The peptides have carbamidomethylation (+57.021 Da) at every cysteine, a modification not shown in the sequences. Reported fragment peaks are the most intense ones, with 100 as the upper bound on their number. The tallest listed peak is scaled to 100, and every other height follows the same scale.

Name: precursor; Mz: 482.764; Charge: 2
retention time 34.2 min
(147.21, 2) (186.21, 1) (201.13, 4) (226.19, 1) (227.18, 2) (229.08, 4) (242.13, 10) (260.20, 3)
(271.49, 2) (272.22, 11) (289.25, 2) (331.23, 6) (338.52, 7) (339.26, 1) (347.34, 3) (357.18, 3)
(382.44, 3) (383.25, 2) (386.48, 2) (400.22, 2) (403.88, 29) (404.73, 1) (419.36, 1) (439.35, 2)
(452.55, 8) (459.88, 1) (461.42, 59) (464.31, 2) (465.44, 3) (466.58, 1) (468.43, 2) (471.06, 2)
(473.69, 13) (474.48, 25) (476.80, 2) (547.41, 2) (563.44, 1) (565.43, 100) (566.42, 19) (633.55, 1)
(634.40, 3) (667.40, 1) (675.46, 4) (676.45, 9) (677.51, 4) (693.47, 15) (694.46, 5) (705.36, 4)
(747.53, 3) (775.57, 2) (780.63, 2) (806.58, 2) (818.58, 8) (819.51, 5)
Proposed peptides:
#1 [Carbamyl]-DIQPHAIK 0.80
Precursor neutral mass: 963.513 Da
Matched peaks: y1 147.21, y2-H2O 242.13, y2 260.20, b2 272.22, y3 331.23, y6(2+) 347.34, y7(2+) 403.88, y4 468.43, p-H2O(2+) 473.69, y5-H2O 547.41, y5 565.43, y5 isotope 566.42, b5 634.40, y6-H2O 675.46, y6-NH3 676.45, y6-NH3 isotope 677.51, y6 693.47, y6 isotope 694.46, b6 705.36, b7 818.58, b7 isotope 819.51

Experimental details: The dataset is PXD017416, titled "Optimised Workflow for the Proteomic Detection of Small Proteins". Sampled organism(s): Bacillus subtilis subsp. subtilis str. 168. Sample conditions: strain: 168 trp+; material: cells; extract: Lys-C digest; method: LTQ Orbitrap Elite, CID. The spectra were recorded with CID fragmentation. Low-resolution MS/MS; allow 0.5 m/z on fragment masses.